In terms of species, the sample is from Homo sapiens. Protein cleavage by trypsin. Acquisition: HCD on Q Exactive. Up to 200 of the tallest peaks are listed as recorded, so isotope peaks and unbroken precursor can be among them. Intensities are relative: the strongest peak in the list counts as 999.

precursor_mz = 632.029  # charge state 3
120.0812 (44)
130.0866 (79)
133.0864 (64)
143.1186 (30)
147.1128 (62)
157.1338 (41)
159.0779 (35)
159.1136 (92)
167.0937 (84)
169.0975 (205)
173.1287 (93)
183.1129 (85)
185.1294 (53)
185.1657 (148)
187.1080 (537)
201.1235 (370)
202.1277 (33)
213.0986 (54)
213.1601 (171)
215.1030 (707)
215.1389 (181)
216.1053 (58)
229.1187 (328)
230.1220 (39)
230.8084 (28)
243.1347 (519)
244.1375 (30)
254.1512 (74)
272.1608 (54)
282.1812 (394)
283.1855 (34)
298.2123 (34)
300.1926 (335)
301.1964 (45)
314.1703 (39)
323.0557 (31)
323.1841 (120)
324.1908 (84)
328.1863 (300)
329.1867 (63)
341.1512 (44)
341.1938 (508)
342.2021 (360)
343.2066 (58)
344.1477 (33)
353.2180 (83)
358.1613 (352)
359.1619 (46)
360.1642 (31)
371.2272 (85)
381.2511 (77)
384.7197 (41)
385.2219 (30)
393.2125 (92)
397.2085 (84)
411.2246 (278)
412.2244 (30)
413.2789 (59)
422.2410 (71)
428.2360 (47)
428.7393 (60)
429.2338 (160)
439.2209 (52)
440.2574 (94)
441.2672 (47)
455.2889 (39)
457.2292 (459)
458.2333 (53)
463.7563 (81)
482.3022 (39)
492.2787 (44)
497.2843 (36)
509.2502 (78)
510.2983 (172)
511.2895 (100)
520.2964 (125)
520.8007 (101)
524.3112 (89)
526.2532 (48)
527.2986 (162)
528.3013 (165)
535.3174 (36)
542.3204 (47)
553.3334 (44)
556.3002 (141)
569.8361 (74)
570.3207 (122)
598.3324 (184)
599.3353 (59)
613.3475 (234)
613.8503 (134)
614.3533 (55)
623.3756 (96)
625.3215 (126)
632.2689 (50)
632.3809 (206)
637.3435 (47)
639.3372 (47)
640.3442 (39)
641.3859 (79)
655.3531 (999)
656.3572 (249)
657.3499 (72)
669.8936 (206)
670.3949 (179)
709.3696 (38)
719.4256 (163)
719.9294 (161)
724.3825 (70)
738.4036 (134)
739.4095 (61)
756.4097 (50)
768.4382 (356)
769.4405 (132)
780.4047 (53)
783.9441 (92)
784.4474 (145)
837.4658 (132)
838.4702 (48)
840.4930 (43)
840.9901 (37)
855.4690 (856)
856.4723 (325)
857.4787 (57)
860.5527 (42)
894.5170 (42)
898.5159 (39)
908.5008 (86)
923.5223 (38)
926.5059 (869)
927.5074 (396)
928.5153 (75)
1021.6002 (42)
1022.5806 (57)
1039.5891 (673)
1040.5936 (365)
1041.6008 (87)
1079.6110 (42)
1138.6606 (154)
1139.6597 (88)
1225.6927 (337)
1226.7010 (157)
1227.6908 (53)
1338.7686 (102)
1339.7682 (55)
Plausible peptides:
1. VDIEVLSVLASLGASVH[Carbamidomethyl]K [0.90]
Modified residues: carbamidomethylation on H17
Matched intensity: 81%
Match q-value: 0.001
From protein: Adenylosuccinate lyase (ADSL, P30566)
Location: 247-264
Measured neutral mass: 1893.065 Da
Order taken from the database: V1-D2
Peak labels:
y1 +K	147.1128
y2 +H[Carbamidomethyl]	341.1938
y3 +V	440.2574
y4 +S	527.2986
y5 +A	598.3324
y6 +G	655.3531
y7 +L	768.4382
y7²⁺	384.7197
y8²⁺ +S	428.2360
y9 +A	926.5059
y9²⁺	463.7563
y10²⁺ +L	520.2964
y11 +V	1138.6606
y11²⁺	569.8361
y12 +S	1225.6927
y12²⁺	613.3475
y13 +L	1338.7686
y13²⁺	669.8936
y14²⁺ +V	719.4256
y15²⁺ +E	783.9441
y16²⁺ +I	840.4930
b2 +VD	215.1030
b3 +I	328.1863
b4 +E	457.2292
b5 +V	556.3002
b7 +LS	756.4097
b8 +V	855.4690
b10 +LA	1039.5891
y1-NH3	130.0866
y2-H2O	323.1841
y6-H2O	637.3435
y9-H2O	908.5008
y10-NH3	1022.5806
y10-H2O²⁺	511.2895
b4-H2O	439.2209
b7-H2O	738.4036
b8-H2O	837.4658
b10-H2O	1021.6002
a2	187.1080
a3	300.1926
a4	429.2338
a5	528.3013
int(LA-CO)	157.1338
int(AS)	159.0779
int(LS-CO)	173.1287
int(LS-H2O)	183.1129
int(LA)	185.1294
int(VL-CO)	185.1657
int(LS)	201.1235
int(VL)	213.1601
int(IE-CO)	215.1389
int(DI)	229.1187
int(IE)	243.1347
int(LAS-H2O)	254.1512
int(LAS)	272.1608
int(IEV-H2O)	324.1908
int(IEV)	342.2021
int(DIE)	358.1613
int(SVLA)	371.2272
int(LSVL)	413.2789
int(IEVL)	455.2889
int(LS) 13C	202.1277
b2 13C	216.1053
int(DI) 13C	230.1220
int(IE) 13C	244.1375
a3 13C	301.1964
b3 13C	329.1867
int(IEV) 13C	343.2066
int(DIE) 13C	359.1619
y7²⁺ 13C	385.2219
b4 13C	458.2333
y10²⁺ 13C	520.8007
y5 13C	599.3353
y12²⁺ 13C	613.8503
y12²⁺ 13C2	614.3533
y6 13C	656.3572
y13²⁺ 13C	670.3949
y14²⁺ 13C	719.9294
b7-H2O 13C	739.4095
y7 13C	769.4405
y15²⁺ 13C	784.4474
b8-H2O 13C	838.4702
y16²⁺ 13C	840.9901
b8 13C	856.4723
b8 13C2	857.4787
y9 13C	927.5074
y9 13C2	928.5153
b10 13C	1040.5936
b10 13C2	1041.6008
y11 13C	1139.6597
y12 13C	1226.7010
y13 13C	1339.7682